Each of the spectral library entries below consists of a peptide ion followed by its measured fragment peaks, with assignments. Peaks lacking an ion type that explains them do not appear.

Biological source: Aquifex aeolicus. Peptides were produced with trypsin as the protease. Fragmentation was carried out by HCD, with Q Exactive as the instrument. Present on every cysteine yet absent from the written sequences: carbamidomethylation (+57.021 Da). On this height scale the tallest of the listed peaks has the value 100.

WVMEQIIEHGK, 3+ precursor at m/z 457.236
159.092	97	immonium W
187.107	19	y2-NH3
204.134	26	y2
258.161	63	a2
286.155	26	b2
292.164	14	y5^2
341.193	56	y3
380.193	17	internal IEH
389.149	17	internal MEQ
403.728	14	y7-H2O^2
404.224	15	y7-NH3^2
417.195	11	b3
452.225	20	y4-H2O
470.236	52	y4
542.776	17	y9^2
546.236	30	b4
583.321	100	y5
657.270	22	b5-NH3
696.407	50	y6
807.434	22	y7-NH3
824.464	22	y7
953.507	29	y8
Probability correct: 99%

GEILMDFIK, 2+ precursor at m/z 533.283
159.077	53	a2
187.071	69	b2
260.197	22	y2
272.160	21	a3
300.156	43	b3
360.159	17	internal LMD
376.187	16	internal DFI
394.142	31	internal MDF
407.273	19	y3
413.247	9	b4
473.243	9	internal ILMD
507.227	25	internal LMDF
522.294	22	y4
653.333	82	y5
766.416	100	y6
879.503	44	y7
Probability correct: 90%